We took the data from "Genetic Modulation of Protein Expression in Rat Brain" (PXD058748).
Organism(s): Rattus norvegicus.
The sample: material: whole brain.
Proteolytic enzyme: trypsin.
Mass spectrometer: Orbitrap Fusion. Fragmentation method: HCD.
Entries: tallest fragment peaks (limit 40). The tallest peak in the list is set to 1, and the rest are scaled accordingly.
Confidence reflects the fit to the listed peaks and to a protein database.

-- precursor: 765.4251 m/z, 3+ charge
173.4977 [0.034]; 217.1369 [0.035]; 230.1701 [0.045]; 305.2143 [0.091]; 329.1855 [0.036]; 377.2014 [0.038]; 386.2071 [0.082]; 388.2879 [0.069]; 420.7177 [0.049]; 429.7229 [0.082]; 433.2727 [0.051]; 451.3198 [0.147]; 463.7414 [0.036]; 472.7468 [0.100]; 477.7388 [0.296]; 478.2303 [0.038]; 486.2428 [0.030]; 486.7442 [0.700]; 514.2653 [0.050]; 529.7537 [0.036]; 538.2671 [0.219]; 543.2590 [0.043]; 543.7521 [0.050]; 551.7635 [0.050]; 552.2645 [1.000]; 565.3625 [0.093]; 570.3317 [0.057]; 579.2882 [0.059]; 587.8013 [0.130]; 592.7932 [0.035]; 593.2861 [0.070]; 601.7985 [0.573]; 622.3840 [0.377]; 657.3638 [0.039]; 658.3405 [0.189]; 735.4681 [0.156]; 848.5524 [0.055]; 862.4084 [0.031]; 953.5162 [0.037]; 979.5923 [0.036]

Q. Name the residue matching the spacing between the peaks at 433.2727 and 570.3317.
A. Measured gap 137.0590 versus residue mass 137.0589: a match to histidine (H).

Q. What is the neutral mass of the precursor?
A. Subtract 1.00728 from the m/z and multiply the result by 3: 2293.253 Da.

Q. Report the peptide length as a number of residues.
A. Residue count: 15.

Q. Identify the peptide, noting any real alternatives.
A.
#1 [TMTpro]-QHSNSNMVIMLIGNK[TMTpro]: 99%

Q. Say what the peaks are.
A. 305.2143 is whole tag; 329.1855 is b3^2; 377.2014 is b4-H2O^2; 386.2071 is b4^2; 420.7177 is b5-H2O^2; 429.7229 is b5^2; 433.2727 is b1; 451.3198 is y1; 477.7388 is b6-H2O^2; 478.2303 is b6-NH3^2; 486.7442 is b6^2; 543.2590 is b7-H2O^2; 543.7521 is b7-NH3^2; 552.2645 is b7^2; 565.3625 is y2; 570.3317 is b2; 592.7932 is b8-H2O^2; 593.2861 is b8-NH3^2; 601.7985 is b8^2; 622.3840 is y3; 657.3638 is b3; 658.3405 is b9^2; 735.4681 is y4; 848.5524 is y5; 979.5923 is y6